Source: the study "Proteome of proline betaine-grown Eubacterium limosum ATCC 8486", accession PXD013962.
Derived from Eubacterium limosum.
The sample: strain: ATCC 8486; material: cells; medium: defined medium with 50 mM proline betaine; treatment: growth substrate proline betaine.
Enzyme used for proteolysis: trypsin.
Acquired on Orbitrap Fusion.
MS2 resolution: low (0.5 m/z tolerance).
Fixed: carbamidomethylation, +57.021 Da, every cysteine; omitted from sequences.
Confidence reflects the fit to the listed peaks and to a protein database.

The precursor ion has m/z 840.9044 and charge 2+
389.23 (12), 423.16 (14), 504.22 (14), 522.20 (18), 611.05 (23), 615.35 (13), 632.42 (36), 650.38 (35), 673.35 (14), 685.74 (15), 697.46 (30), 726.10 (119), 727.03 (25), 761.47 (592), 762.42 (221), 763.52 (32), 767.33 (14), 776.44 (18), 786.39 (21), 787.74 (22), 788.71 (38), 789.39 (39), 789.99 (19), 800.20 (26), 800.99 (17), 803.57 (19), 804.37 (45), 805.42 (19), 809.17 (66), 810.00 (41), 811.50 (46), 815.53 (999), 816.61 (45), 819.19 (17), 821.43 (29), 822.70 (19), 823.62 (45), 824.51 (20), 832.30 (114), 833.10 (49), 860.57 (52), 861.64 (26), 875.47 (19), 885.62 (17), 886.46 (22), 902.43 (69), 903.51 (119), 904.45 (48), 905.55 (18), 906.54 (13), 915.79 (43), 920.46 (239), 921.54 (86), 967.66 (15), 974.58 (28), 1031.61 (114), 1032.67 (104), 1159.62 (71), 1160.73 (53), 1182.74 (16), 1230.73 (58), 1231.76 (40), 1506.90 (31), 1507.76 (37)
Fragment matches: 761.47 [y6], 920.46 [b9], 762.42 [y6 iso1], 726.10 [y13++], 903.51 [b9-NH3], 832.30 [p-H2O++], 1031.61 [y9], 921.54 [b9 iso1], 1159.62 [y10], 902.43 [b9-H2O], 1230.73 [y11], 1160.73 [y10 iso1], 860.57 [y7], 904.45 [b9-NH3 iso1], 804.37 [b8-NH3], 1231.76 [y11 iso1], 632.42 [b6-H2O], 650.38 [b6], 697.46 [y12++], 821.43 [b8], 974.58 [y8], 861.64 [y7 iso1], 805.42 [b8-NH3 iso1]
ID: TEGYAQGNVPM(ox)QTLR
Posterior probability: 99%
Other possibilities: nothing close
Elemental formula: C70H113N21O25S
Calculated monoisotopic mass: 1679.7937 Da
Precursor mass error: +0.3 ppm
Intensity explained: 52%
Bonds covered: 8 of 14
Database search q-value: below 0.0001
Species: Eubacterium limosum
Neutral mass: 1679.794 Da
Order not shown by the fragments: T1-E2, P10-R15